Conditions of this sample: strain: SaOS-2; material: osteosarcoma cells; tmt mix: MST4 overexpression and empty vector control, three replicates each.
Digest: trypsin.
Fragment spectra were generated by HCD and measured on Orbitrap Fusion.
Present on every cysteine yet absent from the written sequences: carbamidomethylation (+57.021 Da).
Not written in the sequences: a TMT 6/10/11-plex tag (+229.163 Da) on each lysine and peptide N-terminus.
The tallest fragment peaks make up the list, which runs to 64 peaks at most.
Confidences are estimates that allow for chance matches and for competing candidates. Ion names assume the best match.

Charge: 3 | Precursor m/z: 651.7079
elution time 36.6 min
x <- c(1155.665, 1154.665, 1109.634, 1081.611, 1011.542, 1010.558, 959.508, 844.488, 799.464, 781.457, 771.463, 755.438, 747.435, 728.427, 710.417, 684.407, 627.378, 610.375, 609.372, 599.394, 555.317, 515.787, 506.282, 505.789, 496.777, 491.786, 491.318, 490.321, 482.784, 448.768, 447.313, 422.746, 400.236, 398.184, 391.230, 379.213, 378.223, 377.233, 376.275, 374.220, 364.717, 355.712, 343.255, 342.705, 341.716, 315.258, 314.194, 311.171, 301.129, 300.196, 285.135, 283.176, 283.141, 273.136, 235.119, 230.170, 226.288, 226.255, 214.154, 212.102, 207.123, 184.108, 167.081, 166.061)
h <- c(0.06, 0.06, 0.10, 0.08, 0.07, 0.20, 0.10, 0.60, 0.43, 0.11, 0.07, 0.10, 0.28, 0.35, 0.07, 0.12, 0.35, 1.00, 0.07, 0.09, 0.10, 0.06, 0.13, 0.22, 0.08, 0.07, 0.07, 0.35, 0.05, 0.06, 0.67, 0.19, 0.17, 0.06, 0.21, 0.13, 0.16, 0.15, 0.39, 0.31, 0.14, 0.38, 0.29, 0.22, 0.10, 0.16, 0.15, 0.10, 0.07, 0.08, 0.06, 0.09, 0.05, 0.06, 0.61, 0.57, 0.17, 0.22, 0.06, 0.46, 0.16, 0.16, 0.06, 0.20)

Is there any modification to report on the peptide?
Negative.

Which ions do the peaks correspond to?
* 376.275 = y1 +K
* 447.313 = y2 +A
* 610.375 = y3 +Y
* 747.435 = y4 +H
* 374.220 = y4 2+
* 844.488 = y5 +P
* 422.746 = y5 2+
* 343.255 = b1 +L
* 490.321 = b2 +F
* 627.378 = b3 +H
* 314.194 = b3 2+
* 728.427 = b4 +T
* 364.717 = b4 2+
* 799.464 = b5 +A
* 400.236 = b5 2+
* 448.768 = b6 2+ +P
* 1010.558 = b7 +N
* 505.789 = b7 2+
* 1109.634 = b8 +V
* 555.317 = b8 2+
* 609.372 = b3-H2O
* 710.417 = b4-H2O
* 355.712 = b4-H2O 2+
* 781.457 = b5-H2O
* 391.230 = b5-H2O 2+
* 496.777 = b7-H2O 2+
* 315.258 = a1
* 599.394 = a3
* 184.108 = int. PN-CO
* 207.123 = int. PH-CO
* 212.102 = int. PN
* 235.119 = int. PH
* 273.136 = int. HY-CO
* 283.141 = int. APN
* 285.135 = int. FH
* 301.129 = int. HY
* 311.171 = int. PNV
* 398.184 = int. PHY
* 230.170 = intact tag

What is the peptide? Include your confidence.
LFHTAPNVPHYAK [99%]

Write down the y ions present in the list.
y1, y2, y3, y4 and y5.

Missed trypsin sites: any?
No site was missed.